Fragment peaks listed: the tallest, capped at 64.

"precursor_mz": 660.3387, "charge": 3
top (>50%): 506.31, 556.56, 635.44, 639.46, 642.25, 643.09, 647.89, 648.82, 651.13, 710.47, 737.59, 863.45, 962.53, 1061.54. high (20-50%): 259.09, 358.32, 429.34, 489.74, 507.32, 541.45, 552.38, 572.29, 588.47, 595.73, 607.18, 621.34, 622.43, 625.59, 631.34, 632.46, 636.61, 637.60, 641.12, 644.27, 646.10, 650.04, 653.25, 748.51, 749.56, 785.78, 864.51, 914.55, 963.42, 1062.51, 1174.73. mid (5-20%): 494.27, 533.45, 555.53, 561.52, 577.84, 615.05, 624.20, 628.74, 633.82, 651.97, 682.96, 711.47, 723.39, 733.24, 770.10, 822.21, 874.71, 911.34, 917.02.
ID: ASDLDITHVLGFGFPAYR (0.99)
Molecular formula: C92H135N23O26 | Mass error: -0.3 ppm | Protein: 3-hydroxyacyl-CoA dehydrogenase (KP509_04G080700, A0A8T2V124) | Taxon: Ceratopteris richardii | Precursor neutral mass: 1977.994 Da
Annotation: 506.31 y4, 653.25 y5, 710.47 y6, 429.34 y7(2+), 914.55 y8, 682.96 y12(2+), 911.34 y16(2+), 533.45 b10(2+), 737.59 b14(2+), 635.44 b12(2+) or y5-H2O, 711.47 y6+i

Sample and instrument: This one is from Ceratopteris richardii. Frozen fronds powdered, extracted in Tris/NaCl/NP40 buffer, fractionated by SEC (BioSep SEC-s4000), SP3 bead digestion with trypsin, C18 desalting, Orbitrap Fusion data-dependent CID, 75 min gradient. Experimental condition: run type: fraction series; material: frond extract; extract: native extract, size exclusion chromatography. Proteins were digested with trypsin. Acquisition was done on Orbitrap Fusion. Fragment m/z values are accurate only to about 0.5.